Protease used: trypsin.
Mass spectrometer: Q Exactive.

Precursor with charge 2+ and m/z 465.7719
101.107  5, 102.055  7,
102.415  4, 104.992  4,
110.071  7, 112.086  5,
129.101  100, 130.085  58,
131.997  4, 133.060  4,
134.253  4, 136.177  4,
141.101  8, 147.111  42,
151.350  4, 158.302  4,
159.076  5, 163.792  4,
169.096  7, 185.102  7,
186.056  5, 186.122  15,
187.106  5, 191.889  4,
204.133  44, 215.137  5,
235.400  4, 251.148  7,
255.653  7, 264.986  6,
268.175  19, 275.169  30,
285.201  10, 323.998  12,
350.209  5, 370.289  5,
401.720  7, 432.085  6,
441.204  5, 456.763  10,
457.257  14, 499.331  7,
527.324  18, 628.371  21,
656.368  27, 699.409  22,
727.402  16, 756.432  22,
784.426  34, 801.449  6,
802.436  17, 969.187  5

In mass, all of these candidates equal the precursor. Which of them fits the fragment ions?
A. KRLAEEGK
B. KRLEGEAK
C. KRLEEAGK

Select C (KRLEEAGK). Per candidate, the matched b and y ions number 7 for A, 6 for B and 10 for C.

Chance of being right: 0.99
Ion assignments: 129.101: y1-H2O, 130.085: y1-NH3, 204.133: y2, 147.111: y1, 784.426: b7, 275.169: y3, 656.368: b5, 756.432: a7, 699.409: a6, 628.371: a5, 268.175: b2-NH3, 527.324: b4, 802.436: y7, 727.402: b6, 186.122: y2-H2O, 457.257: precursor-NH3^2, 456.763: precursor-H2O^2, 285.201: b2, 401.720: y7^2, 255.653: b4-NH3^2, 102.055: imm(E), 499.331: a4, 370.289: a3, 112.086: imm(R-NH3), 187.106: y2-NH3, 101.107: a1